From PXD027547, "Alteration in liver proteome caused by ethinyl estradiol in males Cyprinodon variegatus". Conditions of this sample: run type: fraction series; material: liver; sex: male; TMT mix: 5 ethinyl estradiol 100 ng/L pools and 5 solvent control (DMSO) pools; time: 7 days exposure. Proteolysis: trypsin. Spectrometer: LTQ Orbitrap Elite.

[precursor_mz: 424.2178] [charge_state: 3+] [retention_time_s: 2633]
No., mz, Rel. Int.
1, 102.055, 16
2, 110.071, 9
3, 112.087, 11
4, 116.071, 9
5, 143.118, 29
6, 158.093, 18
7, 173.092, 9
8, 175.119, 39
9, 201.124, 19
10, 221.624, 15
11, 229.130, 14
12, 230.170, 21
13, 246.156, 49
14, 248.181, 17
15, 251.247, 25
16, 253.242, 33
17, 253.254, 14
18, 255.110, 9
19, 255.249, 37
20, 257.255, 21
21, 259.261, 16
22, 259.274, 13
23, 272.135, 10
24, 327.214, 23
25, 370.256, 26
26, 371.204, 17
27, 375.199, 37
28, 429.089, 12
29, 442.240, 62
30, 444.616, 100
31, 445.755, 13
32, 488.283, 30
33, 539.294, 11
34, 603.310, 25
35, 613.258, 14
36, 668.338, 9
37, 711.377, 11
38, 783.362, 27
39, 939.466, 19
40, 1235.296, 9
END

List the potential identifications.
1. AVRDPEDLEAR (99%)

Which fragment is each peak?
102.055 -> imm(E), 112.087 -> imm(R-NH3), 143.118 -> a2, 158.093 -> y1-NH3, 175.119 -> y1, 221.624 -> b4++, 229.130 -> y2-NH3, 246.156 -> y2, 272.135 -> internal RD, 327.214 -> b3, 371.204 -> internal VRD, 375.199 -> y3, 442.240 -> b4, 488.283 -> y4, 539.294 -> b5, 603.310 -> y5, 668.338 -> b6, 783.362 -> b7

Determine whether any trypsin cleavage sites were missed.
missed=1; after R3.